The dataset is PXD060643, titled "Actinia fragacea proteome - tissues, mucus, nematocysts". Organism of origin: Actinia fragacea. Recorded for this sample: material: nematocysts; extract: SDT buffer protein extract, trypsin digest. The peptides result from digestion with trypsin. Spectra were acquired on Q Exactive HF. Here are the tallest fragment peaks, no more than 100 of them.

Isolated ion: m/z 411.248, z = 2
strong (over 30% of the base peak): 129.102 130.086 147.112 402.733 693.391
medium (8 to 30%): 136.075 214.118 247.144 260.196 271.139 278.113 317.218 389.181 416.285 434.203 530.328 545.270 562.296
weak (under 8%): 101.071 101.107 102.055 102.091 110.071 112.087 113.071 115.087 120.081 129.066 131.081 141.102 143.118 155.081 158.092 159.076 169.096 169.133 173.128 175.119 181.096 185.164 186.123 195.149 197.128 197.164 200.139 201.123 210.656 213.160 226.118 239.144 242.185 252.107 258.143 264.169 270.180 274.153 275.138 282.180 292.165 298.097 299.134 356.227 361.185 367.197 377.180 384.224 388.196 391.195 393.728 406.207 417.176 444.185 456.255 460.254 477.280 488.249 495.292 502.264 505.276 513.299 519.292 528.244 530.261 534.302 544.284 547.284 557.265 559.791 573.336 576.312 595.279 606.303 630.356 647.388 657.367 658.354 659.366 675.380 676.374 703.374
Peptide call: KYNVGIK [99%]
Modified residues: none
Elemental formula: C38H64N10O10
Monoisotopic mass: 820.4807 Da
From protein: Isocitrate dehydrogenase [NADP] (LOC116303639, A0A6P8IQ88)
Protein positions: 104-110
Measured neutral mass: 820.481 Da
Interpreted peaks:
y1: 147.112
y2: 260.196
y3: 317.218
y4: 416.285
y5: 530.328
y6: 693.391
b2: 292.165
b3: 406.207
b4: 505.276
b5: 562.296
b6: 675.380
y1-H2O: 129.102
y1-NH3: 130.086
y2-H2O: 242.185
y5-NH3: 513.299
b2-H2O: 274.153
b2-NH3: 275.138
b3-H2O: 388.196
b3-NH3: 389.181
b4-NH3: 488.249
b5-H2O: 544.284
b5-NH3: 545.270
b6-H2O: 657.367
b6-NH3: 658.354
a1: 101.107
a2: 264.169
a4: 477.280
a5: 534.302
a6: 647.388
p-NH3^2: 402.733
int(NV-CO): 186.123
int(NV): 214.118
int(VGI): 270.180
int(NVG): 271.139
int(YN): 278.113
int(YNV): 377.180
int(NVGI): 384.224
int(YNVG): 434.203
Imm-Y: 136.075